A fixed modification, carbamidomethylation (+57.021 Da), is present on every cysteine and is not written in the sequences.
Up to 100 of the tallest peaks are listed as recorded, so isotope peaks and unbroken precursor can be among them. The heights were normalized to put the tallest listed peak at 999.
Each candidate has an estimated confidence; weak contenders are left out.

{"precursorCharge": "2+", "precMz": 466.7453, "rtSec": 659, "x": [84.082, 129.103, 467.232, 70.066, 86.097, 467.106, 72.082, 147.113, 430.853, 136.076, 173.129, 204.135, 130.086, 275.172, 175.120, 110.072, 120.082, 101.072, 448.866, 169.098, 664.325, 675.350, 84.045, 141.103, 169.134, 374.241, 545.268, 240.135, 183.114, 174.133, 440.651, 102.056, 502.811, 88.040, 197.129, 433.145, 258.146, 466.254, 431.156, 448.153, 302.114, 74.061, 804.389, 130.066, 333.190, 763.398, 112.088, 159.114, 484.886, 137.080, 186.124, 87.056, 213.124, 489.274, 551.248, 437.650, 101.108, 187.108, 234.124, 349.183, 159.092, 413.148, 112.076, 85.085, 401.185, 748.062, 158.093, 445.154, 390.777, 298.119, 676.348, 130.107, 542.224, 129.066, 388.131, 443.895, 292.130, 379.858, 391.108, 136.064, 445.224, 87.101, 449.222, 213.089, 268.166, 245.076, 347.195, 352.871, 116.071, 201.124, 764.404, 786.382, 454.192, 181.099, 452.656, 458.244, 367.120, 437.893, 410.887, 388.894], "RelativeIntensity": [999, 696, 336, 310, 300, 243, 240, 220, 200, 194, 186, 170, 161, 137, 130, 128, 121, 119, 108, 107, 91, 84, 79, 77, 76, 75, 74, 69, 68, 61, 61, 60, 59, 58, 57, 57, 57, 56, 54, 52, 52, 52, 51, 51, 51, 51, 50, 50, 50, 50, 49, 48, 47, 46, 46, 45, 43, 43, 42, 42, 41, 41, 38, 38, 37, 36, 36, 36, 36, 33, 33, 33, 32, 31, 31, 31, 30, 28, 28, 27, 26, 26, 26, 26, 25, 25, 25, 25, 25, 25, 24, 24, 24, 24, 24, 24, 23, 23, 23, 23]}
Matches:
- KEWDVAGK: confident, 99%
Modifications: none
Elemental formula: C42H65N11O13
Calculated monoisotopic mass: 931.4763 Da
Explained intensity: 41%
Bonds covered: 7 of 7
Fragment annotation:
84.082	imm K-17
129.103	y1-18
72.082	imm V
147.113	y1
204.135	y2
130.086	y1-17
275.172	y3
675.350	y6
84.045	imm E-18
374.241	y4
240.135	b2-18
102.056	imm E
88.040	imm D
258.146	b2
804.389	y7
186.124	y2-18
489.274	y5
101.108	a1
187.108	y2-17
159.092	imm W
85.085	imm K-17 iso1
676.348	y6 iso1
130.107	y1-18 iso1
542.224	b4-17
786.382	b7

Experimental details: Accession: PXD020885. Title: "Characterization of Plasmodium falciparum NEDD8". The sample was obtained from Saccharomyces cerevisiae. The sample: strain: BY4741; material: anti-HA immunoprecipitate of cell lysate; genotype: rub1 deletion expressing HA-tagged yeast Rub1; treatment: anti-HA immunoprecipitation; medium: YPD; extract: in-gel tryptic digest. The digest was prepared with trypsin. Which instrument and fragmentation? Q Exactive HF and HCD.